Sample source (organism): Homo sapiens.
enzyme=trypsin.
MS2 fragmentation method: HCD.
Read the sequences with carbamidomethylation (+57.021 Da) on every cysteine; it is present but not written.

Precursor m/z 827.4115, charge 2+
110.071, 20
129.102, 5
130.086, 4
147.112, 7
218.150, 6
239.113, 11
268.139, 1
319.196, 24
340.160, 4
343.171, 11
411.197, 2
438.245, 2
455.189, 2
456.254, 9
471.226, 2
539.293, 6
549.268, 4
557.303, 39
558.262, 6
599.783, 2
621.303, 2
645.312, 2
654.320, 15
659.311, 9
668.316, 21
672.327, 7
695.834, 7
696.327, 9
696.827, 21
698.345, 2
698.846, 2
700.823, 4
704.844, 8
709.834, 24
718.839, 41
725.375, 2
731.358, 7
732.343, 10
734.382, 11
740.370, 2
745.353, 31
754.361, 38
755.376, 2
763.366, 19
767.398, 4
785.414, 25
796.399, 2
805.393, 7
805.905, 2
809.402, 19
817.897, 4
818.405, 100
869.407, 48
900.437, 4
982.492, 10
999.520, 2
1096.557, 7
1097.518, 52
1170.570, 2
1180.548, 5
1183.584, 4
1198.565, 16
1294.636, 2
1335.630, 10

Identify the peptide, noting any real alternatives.
* GERQSPVDIDTHTAK: high, 99%

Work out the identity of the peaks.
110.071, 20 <imm(H)>
129.102, 5 <y1-H2O>
130.086, 4 <y1-NH3>
147.112, 7 <y1>
218.150, 6 <y2>
239.113, 11 <TH internal>
268.139, 1 <unknown>
319.196, 24 <y3>
340.160, 4 <THT internal>
343.171, 11 <b3>
411.197, 2 <THTA internal>
438.245, 2 <y4-H2O>
455.189, 2 <DTHT internal>
456.254, 9 <y4>
471.226, 2 <b4>
539.293, 6 <y5-H2O>
549.268, 4 <b10²⁺>
557.303, 39 <y5>
558.262, 6 <b5>
599.783, 2 <b11²⁺>
621.303, 2 <unknown>
645.312, 2 <unknown>
654.320, 15 <y6-H2O>
659.311, 9 <b12-H2O²⁺>
668.316, 21 <b12²⁺>
672.327, 7 <y6>
695.834, 7 <unknown>
696.327, 9 <unknown>
696.827, 21 <unknown>
698.345, 2 <unknown>
698.846, 2 <unknown>
700.823, 4 <unknown>
704.844, 8 <unknown>
709.834, 24 <b13-H2O²⁺>
718.839, 41 <b13²⁺>
725.375, 2 <y13-H2O²⁺>
731.358, 7 <unknown>
732.343, 10 <unknown>
734.382, 11 <y13²⁺>
740.370, 2 <unknown>
745.353, 31 <b14-H2O²⁺>
754.361, 38 <b14²⁺>
755.376, 2 <unknown>
763.366, 19 <unknown>
767.398, 4 <y7-H2O>
785.414, 25 <y7>
796.399, 2 <unknown>
805.393, 7 <unknown>
805.905, 2 <unknown>
809.402, 19 <unknown>
817.897, 4 <unknown>
818.405, 100 <precursor-H2O²⁺>
869.407, 48 <b8>
900.437, 4 <y8>
982.492, 10 <b9>
999.520, 2 <unknown>
1096.557, 7 <y10>
1097.518, 52 <b10>
1170.570, 2 <a11>
1180.548, 5 <b11-H2O>
1183.584, 4 <y11>
1198.565, 16 <b11>
1294.636, 2 <y12-NH3>
1335.630, 10 <b12>